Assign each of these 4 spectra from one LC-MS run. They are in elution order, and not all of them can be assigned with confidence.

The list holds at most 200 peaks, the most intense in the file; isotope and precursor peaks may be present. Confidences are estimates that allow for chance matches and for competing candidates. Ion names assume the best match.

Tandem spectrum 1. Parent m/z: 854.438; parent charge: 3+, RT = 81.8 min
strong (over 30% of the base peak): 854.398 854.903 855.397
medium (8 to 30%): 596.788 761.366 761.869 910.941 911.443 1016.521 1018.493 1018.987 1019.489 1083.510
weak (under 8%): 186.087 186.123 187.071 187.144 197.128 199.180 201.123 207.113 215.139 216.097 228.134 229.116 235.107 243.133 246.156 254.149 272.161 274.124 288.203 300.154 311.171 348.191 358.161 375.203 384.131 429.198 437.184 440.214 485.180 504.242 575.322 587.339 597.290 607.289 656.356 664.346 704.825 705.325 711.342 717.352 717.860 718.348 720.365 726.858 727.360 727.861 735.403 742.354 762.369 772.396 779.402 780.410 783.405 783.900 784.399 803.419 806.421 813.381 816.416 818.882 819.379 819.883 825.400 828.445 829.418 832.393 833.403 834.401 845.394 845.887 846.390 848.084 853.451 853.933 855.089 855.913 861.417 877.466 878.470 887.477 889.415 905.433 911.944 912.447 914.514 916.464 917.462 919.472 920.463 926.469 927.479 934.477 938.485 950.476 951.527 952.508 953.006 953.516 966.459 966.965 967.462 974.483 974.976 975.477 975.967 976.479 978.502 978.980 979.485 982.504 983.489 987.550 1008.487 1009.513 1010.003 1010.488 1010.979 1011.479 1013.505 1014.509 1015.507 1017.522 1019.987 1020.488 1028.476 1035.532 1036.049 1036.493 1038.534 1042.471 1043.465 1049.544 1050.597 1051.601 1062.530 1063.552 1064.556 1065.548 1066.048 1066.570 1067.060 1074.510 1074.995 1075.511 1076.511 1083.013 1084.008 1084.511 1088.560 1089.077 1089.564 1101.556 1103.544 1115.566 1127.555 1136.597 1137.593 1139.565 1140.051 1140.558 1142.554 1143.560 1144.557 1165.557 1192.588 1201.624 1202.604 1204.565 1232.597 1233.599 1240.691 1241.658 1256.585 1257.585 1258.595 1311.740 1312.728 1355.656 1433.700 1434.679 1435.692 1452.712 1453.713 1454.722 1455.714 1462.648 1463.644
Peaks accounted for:
b(3): 384.13
b(4): 485.18
b(10)-17^2: 607.29
y(11)-18^2: 656.36
b(6): 711.34
y(6): 772.40
b(7): 825.40
precursor-17^3: 848.08
y(15)-17^2: 916.46
y(7): 919.47
b(8)-18: 920.46
b(8): 938.49
y(8): 1016.52
y(8)+i: 1017.52
b(9)-18: 1083.51
b(9)-18+i: 1084.51
y(18)^2: 1088.56
b(9): 1101.56
y(10): 1201.62
Call: DMHTILNLYEQGKPFYLYTGR isolated at M+2 (tentative, 45%)
Measured neutral mass: 2560.292 Da (M+2 peak)

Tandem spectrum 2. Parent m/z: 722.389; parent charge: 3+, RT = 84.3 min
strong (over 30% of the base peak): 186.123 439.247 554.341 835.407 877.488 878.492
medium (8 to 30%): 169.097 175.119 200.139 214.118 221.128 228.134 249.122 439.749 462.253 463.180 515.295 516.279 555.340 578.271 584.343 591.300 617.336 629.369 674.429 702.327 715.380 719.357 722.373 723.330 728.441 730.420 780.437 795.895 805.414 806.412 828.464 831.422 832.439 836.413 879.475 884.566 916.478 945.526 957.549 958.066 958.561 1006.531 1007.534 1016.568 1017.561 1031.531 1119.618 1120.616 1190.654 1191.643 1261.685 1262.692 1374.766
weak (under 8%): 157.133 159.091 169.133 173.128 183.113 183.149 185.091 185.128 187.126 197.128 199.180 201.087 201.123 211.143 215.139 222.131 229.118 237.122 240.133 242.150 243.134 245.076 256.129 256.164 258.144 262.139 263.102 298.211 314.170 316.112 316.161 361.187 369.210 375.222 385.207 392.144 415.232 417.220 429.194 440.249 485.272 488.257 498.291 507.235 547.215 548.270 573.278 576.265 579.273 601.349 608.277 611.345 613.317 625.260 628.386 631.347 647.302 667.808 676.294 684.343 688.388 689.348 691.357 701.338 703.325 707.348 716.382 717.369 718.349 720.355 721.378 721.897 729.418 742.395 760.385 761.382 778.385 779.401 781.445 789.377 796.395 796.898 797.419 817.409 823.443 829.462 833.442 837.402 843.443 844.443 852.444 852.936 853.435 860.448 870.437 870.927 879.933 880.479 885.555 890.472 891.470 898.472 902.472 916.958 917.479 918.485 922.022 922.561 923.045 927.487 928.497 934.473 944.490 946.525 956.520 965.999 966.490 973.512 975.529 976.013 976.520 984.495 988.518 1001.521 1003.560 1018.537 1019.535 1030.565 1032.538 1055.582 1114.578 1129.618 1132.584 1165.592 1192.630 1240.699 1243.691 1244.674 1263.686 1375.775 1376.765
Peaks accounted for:
y(1): 175.12
a(2): 186.12
a(2)+i: 187.13
b(2): 214.12
internal-LAA: 256.16
internal-AIL: 298.21
internal-EAI: 314.17
internal-DEA: 316.11
b(3): 361.19
internal-AALE: 385.21
internal-FDE: 392.14
y(8)^2: 439.25
y(8)^2+i: 439.75
y(8)^2+2i: 440.25
internal-FDEA: 463.18
y(5): 554.34
y(5)+i: 555.34
y(12)^2: 631.35
b(6): 676.29
a(7): 761.38
y(7): 780.44
y(7)+i: 781.45
b(7): 789.38
y(8): 877.49
y(8)+i: 878.49
y(18)^2: 975.53
y(9)-18: 988.52
y(9): 1006.53
y(9)+i: 1007.53
y(10): 1119.62
y(10)+i: 1120.62
y(11): 1190.65
y(12)-18: 1243.69
y(12)-17: 1244.67
y(12): 1261.69
y(12)+i: 1262.69
y(12)+2i: 1263.69
y(13): 1374.77
y(13)+i: 1375.78
Call: NVFDEAILAALEPPEPPKGR isolated at M+2 (confident, 99%)
Measured neutral mass: 2164.145 Da (M+2 peak); Order taken from the database: N1-V2, D4-A6, P14-E15, P16-G19

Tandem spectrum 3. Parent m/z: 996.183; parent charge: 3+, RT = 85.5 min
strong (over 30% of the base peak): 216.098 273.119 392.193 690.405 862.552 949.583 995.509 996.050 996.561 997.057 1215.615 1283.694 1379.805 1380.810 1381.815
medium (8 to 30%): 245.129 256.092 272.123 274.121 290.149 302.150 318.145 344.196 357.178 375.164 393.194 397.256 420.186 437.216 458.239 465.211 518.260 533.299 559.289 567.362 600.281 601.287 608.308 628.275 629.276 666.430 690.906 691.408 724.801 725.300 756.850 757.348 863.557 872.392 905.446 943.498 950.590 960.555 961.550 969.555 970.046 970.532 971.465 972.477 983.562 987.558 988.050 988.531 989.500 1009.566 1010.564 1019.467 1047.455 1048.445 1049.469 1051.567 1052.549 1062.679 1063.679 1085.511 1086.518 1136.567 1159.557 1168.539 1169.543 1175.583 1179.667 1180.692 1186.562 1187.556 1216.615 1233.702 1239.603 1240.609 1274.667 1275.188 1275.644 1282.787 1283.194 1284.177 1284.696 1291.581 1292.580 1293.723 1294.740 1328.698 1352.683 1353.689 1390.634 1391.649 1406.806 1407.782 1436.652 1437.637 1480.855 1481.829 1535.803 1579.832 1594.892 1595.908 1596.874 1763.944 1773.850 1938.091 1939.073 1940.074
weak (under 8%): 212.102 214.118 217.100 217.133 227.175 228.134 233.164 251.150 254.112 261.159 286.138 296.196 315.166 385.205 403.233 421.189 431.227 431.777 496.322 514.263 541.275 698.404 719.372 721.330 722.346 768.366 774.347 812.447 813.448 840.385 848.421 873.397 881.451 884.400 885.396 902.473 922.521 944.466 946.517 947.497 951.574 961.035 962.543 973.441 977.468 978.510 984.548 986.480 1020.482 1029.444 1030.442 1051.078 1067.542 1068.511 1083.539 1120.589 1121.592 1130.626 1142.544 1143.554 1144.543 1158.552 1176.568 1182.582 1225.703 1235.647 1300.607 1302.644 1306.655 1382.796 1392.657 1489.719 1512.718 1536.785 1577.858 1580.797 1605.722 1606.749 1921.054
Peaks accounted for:
internal-VN: 214.12
b(2): 216.10
b(2)+i: 217.10
a(3): 245.13
internal-HL: 251.15
b(3)-17: 256.09
b(3): 273.12
b(3)+i: 274.12
internal-PVV: 296.20
internal-GFP: 302.15
internal-VNT: 315.17
internal-PGY: 318.15
internal-PFV: 344.20
a(4): 392.19
a(4)+i: 393.19
y(3): 397.26
b(4): 420.19
b(4)+i: 421.19
internal-PGYL: 431.23
y(8)^2: 431.78
internal-PFVN: 458.24
internal-PGFY: 465.21
y(4): 496.32
internal-PGYLS: 518.26
internal-PFVNT: 559.29
y(5): 567.36
internal-PGFYY: 628.28
internal-PGFYY+i: 629.28
y(6): 666.43
y(13)^2: 690.41
y(13)^2+i: 690.91
y(13)^2+2i: 691.41
b(7): 721.33
y(8): 862.55
y(8)+i: 863.56
b(8): 884.40
b(8)+i: 885.40
y(9): 949.58
y(9)+i: 950.59
y(18)-17^2: 961.04
y(18)^2: 969.56
precursor-18^3: 989.50
a(9): 1019.47
b(9)-18: 1029.44
b(9)-17: 1030.44
b(9): 1047.46
y(19)^2: 1051.08
y(10): 1062.68
y(10)+i: 1063.68
y(23)-17^2: 1274.67
y(23)^2: 1283.19
y(23)^2+i: 1283.69
b(11): 1291.58
b(11)+i: 1292.58
y(13): 1379.81
y(13)+i: 1380.81
y(13)+2i: 1381.82
b(12): 1390.63
b(12)+i: 1391.65
b(12)+2i: 1392.66
y(14): 1480.86
y(15)-17: 1577.86
y(15): 1594.89
y(15)+i: 1595.91
b(14): 1605.72
y(18)-17: 1921.05
y(18): 1938.09
Call: SQGFPGFYYPFVNTPGYLSPVVAVHLK isolated at M+2 (confident, 99%)
Measured neutral mass: 2985.527 Da (M+2 peak); Order taken from the database: S1-Q2, P5-F7, P10-F11, P15-Y17, P20-V21, H25-K27

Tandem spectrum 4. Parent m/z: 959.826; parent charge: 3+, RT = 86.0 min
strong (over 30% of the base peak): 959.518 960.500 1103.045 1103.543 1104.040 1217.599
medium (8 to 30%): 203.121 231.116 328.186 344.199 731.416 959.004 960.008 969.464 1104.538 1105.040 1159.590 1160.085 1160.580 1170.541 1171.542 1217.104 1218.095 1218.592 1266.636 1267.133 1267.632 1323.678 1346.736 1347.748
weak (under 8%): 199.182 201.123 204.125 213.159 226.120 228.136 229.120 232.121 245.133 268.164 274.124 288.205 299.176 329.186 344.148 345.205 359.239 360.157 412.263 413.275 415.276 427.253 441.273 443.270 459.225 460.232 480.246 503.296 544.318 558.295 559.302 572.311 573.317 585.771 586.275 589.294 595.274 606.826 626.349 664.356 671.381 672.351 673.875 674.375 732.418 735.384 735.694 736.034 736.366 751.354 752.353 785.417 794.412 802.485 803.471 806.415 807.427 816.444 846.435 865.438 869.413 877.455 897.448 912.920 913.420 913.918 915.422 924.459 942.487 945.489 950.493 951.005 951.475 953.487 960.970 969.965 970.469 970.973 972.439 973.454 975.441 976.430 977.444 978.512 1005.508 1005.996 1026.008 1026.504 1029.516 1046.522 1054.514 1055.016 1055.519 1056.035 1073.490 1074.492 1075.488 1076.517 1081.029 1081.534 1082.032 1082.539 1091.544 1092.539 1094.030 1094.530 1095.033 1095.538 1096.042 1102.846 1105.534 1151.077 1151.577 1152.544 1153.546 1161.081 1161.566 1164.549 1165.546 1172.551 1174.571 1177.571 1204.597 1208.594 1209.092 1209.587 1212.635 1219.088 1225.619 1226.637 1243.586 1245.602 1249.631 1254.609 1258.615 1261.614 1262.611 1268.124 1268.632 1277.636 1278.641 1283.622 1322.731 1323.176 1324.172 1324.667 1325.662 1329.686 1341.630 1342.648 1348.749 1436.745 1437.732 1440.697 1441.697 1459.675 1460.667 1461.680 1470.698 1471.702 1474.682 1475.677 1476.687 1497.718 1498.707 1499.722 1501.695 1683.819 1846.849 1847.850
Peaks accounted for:
internal-IS: 201.12
a(2): 203.12
a(2)+i: 204.13
internal-VL: 213.16
y(4)-17^2: 229.12
b(2): 231.12
b(2)+i: 232.12
internal-LPG: 268.16
y(2): 288.21
internal-LVD: 328.19
internal-LVD+i: 329.19
b(3): 344.20
b(3)+i: 345.21
y(3): 359.24
a(4): 415.28
internal-VLVD: 427.25
internal-LVDL: 441.27
b(4): 443.27
b(5): 558.30
b(5)+i: 559.30
y(10)^2: 589.29
b(6): 671.38
y(6): 731.42
y(6)+i: 732.42
y(7): 846.44
y(15)^2: 869.41
y(16)^2: 912.92
y(16)^2+i: 913.42
y(16)^2+2i: 913.92
precursor-17^3: 953.49
y(17)^2: 969.46
y(17)^2+i: 969.97
y(17)^2+2i: 970.47
y(17)^2+3i: 970.97
y(18)^2: 1026.01
y(18)^2+i: 1026.50
y(9): 1046.52
y(19)^2: 1054.51
y(19)^2+i: 1055.02
y(19)^2+2i: 1055.52
y(20)-18^2: 1094.03
y(20)-17^2: 1094.53
y(20)-17^2+i: 1095.03
y(20)-17^2+2i: 1095.54
y(20)-17^2+3i: 1096.04
y(20)^2: 1103.05
y(20)^2+i: 1103.54
y(20)^2+2i: 1104.04
y(20)^2+3i: 1104.54
y(21)-17^2: 1151.08
y(21)-17^2+i: 1151.58
y(21)^2: 1159.59
y(21)^2+i: 1160.09
y(21)^2+2i: 1160.58
y(21)^2+3i: 1161.08
y(10): 1177.57
y(22)-17^2: 1208.59
y(22)-17^2+i: 1209.09
y(22)-17^2+2i: 1209.59
y(22)^2: 1217.10
y(22)^2+i: 1217.60
y(22)^2+2i: 1218.10
y(22)^2+3i: 1218.59
y(23)^2: 1266.64
y(23)^2+i: 1267.13
y(23)^2+2i: 1267.63
y(23)^2+3i: 1268.12
y(24)^2: 1323.18
y(24)^2+i: 1323.68
y(24)^2+2i: 1324.17
y(24)^2+3i: 1324.67
Call: MVLVDLPGIISTQTTEMAEDTRDAIR isolated at M+2 (confident, 99%)
Measured neutral mass: 2876.456 Da (M+2 peak); Order taken from the database: M1-V2, T12-E16, A18-E19, T21-D23, I25-R26

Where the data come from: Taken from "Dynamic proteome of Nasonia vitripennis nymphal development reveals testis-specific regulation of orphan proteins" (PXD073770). Taxon: Nasonia vitripennis. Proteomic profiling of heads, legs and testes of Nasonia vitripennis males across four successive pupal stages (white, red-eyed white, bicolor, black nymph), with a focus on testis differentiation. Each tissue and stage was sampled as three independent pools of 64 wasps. Proteolytic enzyme: trypsin. MS used: Q Exactive HF.